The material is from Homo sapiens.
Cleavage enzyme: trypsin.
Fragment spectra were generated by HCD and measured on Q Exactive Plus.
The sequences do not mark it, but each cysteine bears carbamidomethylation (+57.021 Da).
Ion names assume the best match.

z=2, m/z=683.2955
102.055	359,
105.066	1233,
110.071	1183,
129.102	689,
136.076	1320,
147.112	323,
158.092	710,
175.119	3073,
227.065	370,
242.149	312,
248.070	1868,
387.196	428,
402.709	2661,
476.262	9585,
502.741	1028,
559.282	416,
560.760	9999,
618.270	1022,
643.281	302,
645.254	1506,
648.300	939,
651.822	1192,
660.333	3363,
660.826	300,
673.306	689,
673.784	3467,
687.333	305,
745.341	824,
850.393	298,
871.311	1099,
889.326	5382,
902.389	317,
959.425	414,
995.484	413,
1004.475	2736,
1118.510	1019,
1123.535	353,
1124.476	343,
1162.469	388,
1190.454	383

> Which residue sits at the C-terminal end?
Arginine, written R.

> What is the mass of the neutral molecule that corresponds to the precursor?
Neutral mass: 1364.576 Da; formula: (m/z − 1.00728) × 2.

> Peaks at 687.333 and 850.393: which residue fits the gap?
The gap comes to 163.060. The residue that fits is tyrosine (Y), residue mass 163.063.

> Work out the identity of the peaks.
136.076	imm. Y
158.092	y1-17
175.119	y1
248.070	b2
387.196	y3
502.741	y9^2
559.282	y5
687.333	y6
850.393	y7
1004.475	y9
1118.510	y10

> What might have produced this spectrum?
SCNPGYQATPDR
ID confidence: near certain

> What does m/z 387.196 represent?
That peak, m/z 387.196, is y3: the last 3 residues (PDR), charge 1+.

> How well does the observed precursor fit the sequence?
Expected m/z 683.2962; deviation -1.1 ppm.

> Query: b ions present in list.
b2.

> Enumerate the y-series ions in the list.
y1, y3, y5, y6, y7, y9 and y10.